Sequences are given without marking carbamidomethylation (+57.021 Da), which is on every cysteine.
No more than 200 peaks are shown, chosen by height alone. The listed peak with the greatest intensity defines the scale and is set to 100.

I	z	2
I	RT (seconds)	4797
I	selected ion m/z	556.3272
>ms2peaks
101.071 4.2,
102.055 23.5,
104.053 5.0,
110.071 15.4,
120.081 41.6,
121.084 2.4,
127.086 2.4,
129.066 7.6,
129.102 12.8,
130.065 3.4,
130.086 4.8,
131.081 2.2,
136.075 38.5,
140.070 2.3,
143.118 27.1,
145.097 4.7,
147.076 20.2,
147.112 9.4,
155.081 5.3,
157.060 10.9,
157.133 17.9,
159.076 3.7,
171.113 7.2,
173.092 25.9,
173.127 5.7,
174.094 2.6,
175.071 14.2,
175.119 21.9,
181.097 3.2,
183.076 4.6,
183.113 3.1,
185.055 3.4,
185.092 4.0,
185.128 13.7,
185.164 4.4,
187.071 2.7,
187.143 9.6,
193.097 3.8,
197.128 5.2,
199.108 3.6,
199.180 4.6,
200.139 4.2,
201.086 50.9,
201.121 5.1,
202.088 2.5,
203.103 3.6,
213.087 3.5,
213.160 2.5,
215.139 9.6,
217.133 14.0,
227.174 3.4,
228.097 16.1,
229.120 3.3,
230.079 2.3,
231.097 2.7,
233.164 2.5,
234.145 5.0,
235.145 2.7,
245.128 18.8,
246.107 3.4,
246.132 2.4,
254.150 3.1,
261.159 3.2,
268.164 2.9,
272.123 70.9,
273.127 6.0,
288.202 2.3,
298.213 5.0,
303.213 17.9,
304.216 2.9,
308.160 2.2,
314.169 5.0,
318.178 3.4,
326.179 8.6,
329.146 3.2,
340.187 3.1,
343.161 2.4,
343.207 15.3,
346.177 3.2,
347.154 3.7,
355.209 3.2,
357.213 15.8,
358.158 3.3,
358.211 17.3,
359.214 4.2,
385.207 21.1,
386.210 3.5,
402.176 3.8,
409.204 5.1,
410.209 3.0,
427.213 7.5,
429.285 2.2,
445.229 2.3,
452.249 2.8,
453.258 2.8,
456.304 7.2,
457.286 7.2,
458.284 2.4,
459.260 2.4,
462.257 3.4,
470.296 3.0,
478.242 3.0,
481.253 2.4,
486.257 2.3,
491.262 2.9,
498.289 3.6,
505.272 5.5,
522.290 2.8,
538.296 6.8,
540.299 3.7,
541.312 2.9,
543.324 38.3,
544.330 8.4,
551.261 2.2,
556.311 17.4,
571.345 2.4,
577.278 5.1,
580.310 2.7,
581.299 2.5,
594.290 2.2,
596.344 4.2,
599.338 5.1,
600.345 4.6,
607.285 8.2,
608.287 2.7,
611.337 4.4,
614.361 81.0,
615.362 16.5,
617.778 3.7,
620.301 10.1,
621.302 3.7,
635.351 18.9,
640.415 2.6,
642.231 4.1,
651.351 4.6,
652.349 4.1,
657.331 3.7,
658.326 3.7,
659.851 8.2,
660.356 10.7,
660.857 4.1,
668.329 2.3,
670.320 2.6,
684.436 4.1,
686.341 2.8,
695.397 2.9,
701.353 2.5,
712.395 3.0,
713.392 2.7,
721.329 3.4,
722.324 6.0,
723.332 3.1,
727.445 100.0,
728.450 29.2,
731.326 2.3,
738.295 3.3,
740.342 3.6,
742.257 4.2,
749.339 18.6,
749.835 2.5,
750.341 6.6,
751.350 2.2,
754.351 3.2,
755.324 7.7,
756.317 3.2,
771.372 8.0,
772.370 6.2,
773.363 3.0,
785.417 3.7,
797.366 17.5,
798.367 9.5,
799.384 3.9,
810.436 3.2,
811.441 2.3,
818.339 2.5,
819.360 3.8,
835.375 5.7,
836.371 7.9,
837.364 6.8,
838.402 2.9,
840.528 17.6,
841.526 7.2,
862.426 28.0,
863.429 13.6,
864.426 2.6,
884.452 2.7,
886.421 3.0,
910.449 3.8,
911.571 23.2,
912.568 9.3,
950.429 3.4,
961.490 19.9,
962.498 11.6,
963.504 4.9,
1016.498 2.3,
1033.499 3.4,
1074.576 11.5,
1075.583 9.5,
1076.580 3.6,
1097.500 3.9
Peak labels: 175.12 is y1 +R, 343.21 is y3 +PA, 543.32 is y5 +SL, 614.36 is y6 +A, 727.45 is y7 +L, 840.53 is y8 +I, 911.57 is y9 +A, 201.09 is b2 +AE, 272.12 is b3 +A, 385.21 is b4 +I, 498.29 is b5 +L, 326.18 is y3-NH3, 596.34 is y6-H2O, 183.08 is b2-H2O, 173.09 is a2, 357.21 is a4, 470.30 is a5, 298.21 is AIL internal, 314.17 is EAI internal, 102.06 is imm(E), 174.09 is a2 13C, 202.09 is b2 13C, 273.13 is b3 13C, 386.21 is b4 13C, 544.33 is y5 13C, 615.36 is y6 13C, 728.45 is y7 13C, 841.53 is y8 13C, 912.57 is y9 13C
Putative peptide: AEAILASLPAR - 99%
Bonds covered: 7 of 10
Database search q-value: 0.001
Neutral mass: 1110.640 Da
Order not shown by the fragments: A1-E2, S7-L8, P9-A10

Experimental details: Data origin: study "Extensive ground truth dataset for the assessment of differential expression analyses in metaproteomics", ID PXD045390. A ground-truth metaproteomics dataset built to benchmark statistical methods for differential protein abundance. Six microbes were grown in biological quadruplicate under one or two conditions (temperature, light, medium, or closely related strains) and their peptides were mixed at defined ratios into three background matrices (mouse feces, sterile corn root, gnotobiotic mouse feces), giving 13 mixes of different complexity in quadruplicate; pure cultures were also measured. Digest: trypsin. How were the spectra acquired? On Orbitrap Exploris 480, using HCD.